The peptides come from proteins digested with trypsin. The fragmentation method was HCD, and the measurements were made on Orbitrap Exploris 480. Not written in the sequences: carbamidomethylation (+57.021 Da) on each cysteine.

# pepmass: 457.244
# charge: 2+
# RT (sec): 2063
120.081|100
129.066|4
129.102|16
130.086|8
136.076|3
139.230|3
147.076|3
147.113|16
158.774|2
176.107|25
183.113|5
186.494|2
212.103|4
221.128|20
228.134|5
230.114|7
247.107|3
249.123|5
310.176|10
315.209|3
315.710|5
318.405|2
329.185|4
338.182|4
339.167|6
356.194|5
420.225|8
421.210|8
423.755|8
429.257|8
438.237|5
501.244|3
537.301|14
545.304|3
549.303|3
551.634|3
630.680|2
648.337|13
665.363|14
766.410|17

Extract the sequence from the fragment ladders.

Charge 2+ and m/z 457.244 put the neutral mass of the precursor at 912.473 Da.

For the y series, read from the C-terminus and start from water plus a proton (19.018):
y1 147.113: +128.095 = K
y2 310.176: +163.063 = Y
y3 438.237: +128.061 = Q
y4 537.301: +99.064 = V
y5 665.363: +128.062 = Q
y6 766.410: +101.047 = T
Final y -> MH+: 147.07 = F

Spectrum assigned to FTQVQYK (calc. 912.471 Da).

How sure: 99%
Fragment annotation:
147.11: y1
310.18: y2
438.24: y3
537.30: y4
665.36: y5
766.41: y6
249.12: b2
129.10: y1-18
130.09: y1-17
420.23: y3-18
421.21: y3-17
648.34: y5-17
221.13: a2
212.10: int. TQ-18
228.13: int. QV
230.11: int. TQ
329.19: int. TQV
356.19: int. QVQ
120.08: imm. F
136.08: imm. Y